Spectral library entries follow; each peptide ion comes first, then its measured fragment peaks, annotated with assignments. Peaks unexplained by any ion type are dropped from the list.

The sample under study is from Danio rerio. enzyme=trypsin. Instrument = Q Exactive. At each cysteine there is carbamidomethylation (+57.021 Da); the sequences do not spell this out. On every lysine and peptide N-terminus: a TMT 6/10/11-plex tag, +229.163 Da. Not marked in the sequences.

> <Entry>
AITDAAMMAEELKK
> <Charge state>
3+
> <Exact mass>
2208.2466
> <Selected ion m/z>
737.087
Product m/z    Abundance      annotation
============================================
104.053        15             imm M
217.083        5              internal-TD
230.170        100            intact tag
273.213        24             a1
301.207        36             b1
376.277        31             y1
386.298        5              a2
414.293        16             b2
488.337        7              y4^2
630.366        52             b4
701.404        23             b5
733.536        8              y2
772.442        40             b6
903.483        21             b7
1034.524       6              b8
1175.735       7              y6
1306.780       8              y7
Estimated confidence: 99%

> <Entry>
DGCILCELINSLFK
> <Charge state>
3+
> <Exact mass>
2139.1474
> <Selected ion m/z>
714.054
Product m/z    Abundance      annotation
============================================
102.056        8              imm E
120.081        9              imm F
133.044        13             imm C(cam)
230.171        34             intact tag
290.081        13             internal-CE
345.198        12             b1
376.276        65             y1
523.345        87             y2
562.250        97             b3
636.430        12             y3
647.341        13             a4
675.334        100            b4
723.461        25             y4
788.417        71             b5
820.481        12             y5-17
837.504        27             y5
948.449        12             b6
1077.491       44             b7
Estimated confidence: 99%